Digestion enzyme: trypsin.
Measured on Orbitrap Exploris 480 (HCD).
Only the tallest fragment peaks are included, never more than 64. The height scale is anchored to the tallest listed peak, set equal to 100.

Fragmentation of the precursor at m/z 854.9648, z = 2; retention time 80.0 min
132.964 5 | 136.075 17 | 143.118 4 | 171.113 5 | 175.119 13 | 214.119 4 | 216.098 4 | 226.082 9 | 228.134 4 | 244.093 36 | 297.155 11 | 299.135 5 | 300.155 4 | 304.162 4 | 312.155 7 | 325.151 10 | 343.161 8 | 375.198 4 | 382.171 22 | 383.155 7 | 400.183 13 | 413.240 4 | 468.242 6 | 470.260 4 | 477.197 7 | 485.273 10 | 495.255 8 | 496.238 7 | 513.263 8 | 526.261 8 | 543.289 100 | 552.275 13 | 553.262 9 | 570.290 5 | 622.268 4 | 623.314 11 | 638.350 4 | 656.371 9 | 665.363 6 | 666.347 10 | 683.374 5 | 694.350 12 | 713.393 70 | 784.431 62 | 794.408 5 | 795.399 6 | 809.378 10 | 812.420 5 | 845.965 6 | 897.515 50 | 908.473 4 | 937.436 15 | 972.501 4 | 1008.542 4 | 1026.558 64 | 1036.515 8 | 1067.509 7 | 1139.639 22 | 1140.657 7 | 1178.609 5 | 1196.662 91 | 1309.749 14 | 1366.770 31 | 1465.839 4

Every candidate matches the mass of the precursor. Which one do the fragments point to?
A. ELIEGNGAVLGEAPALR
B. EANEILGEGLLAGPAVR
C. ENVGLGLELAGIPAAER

C.

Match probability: 99%
Annotated peaks: y1 +R = 175.119, y2 +E = 304.162, y3 +A = 375.198, y5 +PA = 543.289, y6 +I = 656.371, y7 +G = 713.393, y8 +A = 784.431, y9 +L = 897.515, y10 +E = 1026.558, y11 +L = 1139.639, y12 +G = 1196.662, y13 +L = 1309.749, y14 +G = 1366.770, y15 +V = 1465.839, b2 +EN = 244.093, b3 +V = 343.161, b4 +G = 400.183, b5 +L = 513.263, b6 +G = 570.290, b7 +L = 683.374, b8 +E = 812.420, y5-17 = 526.261, y10-18 = 1008.542, b2-18 = 226.082, b3-18 = 325.151, b4-18 = 382.171, b4-17 = 383.155, b5-18 = 495.255, b5-17 = 496.238, b6-18 = 552.275, b6-17 = 553.262, b7-18 = 665.363, b7-17 = 666.347, b8-18 = 794.408, b9-17 = 908.473, a2 = 216.098, a5 = 485.273, precursor-18^2+ = 845.965, int NV = 214.119, int GLG = 228.134, int GLE = 300.155, int LGLE = 413.240
Probable co-eluting peptide: LGIPTYDPSAYYNAVQDAPYTSR (3+, m/z 854.74): b2 = 171.113, y5 = 623.314, y6 = 694.350, y7 = 809.378, y8 = 937.436